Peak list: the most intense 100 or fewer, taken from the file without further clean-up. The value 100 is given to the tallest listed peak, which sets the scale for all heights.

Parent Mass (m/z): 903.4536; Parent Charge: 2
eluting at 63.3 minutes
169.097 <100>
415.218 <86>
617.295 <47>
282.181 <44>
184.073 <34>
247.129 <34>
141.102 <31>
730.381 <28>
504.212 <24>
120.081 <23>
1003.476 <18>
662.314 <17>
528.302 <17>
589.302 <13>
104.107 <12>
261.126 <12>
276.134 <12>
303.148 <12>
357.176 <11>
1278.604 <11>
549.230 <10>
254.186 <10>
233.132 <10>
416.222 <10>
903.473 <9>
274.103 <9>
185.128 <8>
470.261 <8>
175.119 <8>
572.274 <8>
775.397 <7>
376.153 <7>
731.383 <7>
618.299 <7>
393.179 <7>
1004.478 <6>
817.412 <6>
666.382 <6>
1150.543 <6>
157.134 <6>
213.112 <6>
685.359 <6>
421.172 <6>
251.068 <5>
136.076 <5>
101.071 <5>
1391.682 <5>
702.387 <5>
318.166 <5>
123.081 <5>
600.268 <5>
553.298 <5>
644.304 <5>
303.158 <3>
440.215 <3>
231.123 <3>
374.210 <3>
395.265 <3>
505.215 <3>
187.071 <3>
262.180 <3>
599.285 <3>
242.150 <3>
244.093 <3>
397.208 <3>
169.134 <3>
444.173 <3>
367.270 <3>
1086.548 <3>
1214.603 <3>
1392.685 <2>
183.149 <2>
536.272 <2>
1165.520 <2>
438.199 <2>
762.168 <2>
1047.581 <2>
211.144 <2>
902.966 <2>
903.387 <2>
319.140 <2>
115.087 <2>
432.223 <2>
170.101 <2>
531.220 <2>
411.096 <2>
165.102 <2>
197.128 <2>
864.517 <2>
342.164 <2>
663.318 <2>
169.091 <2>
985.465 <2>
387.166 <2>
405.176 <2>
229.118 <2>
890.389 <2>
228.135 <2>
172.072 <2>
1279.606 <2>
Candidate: M(+15.99)IDQLISGEFQLPAID (secure)
Modifications: oxidation on M1
Chemical formula: C80H128N18O27S
Mass error: +0.5 ppm
Matched intensity: 56%
Cleavages seen: 12 of 15
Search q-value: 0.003
Taxon: Gallus gallus
Termini: one end was not made by the enzyme
Residues whose order the peaks leave open: M1-I2, G8-E9, I15-D16
Peaks accounted for: 415.218 y4+ | 617.295 b5+ | 282.181 internal LPA | 247.129 y2+ | 730.381 b6+ | 504.212 b4+ | 120.081 F immonium | 1003.476 b9+ | 528.302 y5+ | 589.302 a5+ | 261.126 b2+ | 357.176 internal IDQ | 1278.604 b11+ | 233.132 a2+ | 416.222 y4+ isotope | 274.103 internal SGE | 470.261 internal IDQL | 376.153 b3+ | 731.383 b6+ isotope | 618.299 b5+ isotope | 1004.478 b9+ isotope | 817.412 b7+ | 666.382 b6-CH4SO+ | 1150.543 b10+ | 421.172 internal SGEF | 101.071 Q immonium | 1391.682 b12+ | 702.387 a6+ | 318.166 y3+ | 600.268 b5-NH3+ | 553.298 b5-CH4SO+ | 440.215 b4-CH4SO+ | 395.265 internal LPAI | 505.215 b4+ isotope | 599.285 b5-H2O+ | 397.208 y4-H2O+ | 1086.548 b10-CH4SO+ | 1214.603 b11-CH4SO+ | 1392.685 b12+ isotope | 197.128 b2-CH4SO+ | 985.465 b9-H2O+ | 387.166 internal EFQ-H2O | 405.176 internal EFQ | 229.118 y2-H2O+ | 1279.606 b11+ isotope

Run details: A palaeoproteomic workflow was tested on laboratory paint reconstructions (mock-ups with egg or animal glue binders and various pigments, sampled as large and small samples) and then applied to micro-samples from a 15th-century panel painting to identify proteinaceous binders and their species of origin. This run is the large sample from paint mock-up C. Proteolysis was carried out with trypsin. Fragmentation by HCD.